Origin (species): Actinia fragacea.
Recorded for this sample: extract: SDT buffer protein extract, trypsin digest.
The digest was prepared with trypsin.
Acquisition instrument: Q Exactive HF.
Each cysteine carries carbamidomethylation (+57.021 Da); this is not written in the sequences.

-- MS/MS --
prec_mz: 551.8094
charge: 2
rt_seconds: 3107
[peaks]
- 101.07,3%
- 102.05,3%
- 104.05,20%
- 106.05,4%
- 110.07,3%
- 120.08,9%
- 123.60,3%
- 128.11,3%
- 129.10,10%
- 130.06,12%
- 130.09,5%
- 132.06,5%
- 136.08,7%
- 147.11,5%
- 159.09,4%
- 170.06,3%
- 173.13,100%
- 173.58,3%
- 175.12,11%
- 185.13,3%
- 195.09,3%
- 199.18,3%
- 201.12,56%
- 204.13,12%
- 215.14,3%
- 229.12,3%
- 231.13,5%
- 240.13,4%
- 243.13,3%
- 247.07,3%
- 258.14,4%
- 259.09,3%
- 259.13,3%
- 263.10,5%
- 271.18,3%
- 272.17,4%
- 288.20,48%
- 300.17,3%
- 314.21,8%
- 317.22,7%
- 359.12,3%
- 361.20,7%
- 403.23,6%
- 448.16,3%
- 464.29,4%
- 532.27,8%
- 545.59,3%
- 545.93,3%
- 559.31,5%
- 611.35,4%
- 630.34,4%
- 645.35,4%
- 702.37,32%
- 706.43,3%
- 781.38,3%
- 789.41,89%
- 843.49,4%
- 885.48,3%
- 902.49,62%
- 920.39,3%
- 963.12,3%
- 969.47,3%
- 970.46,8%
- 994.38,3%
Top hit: SIISGIEDIR, 0.99
Elemental formula: C47H83N13O17
Mass error: +1.1 ppm
Intensity explained: 67%
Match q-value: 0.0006
Protein: Deleted in malignant brain tumors 1 protein-like (LOC116299620, A0A6P8IDD0)
Location: 1087-1096
Measured neutral mass: 1101.604 Da
Annotation: 102.05 imm E, 173.13 a2+, 175.12 y1+, 201.12 b2+, 215.14 internal IE-CO, 229.12 internal DI, 240.13 internal ISG-H2O, 243.13 internal IE, 258.14 internal ISG, 271.18 y2-NH3+, 288.20 y2+, 314.21 b3+, 403.23 y3+, 532.27 y4+, 645.35 y5+, 702.37 y6+, 789.41 y7+, 902.49 y8+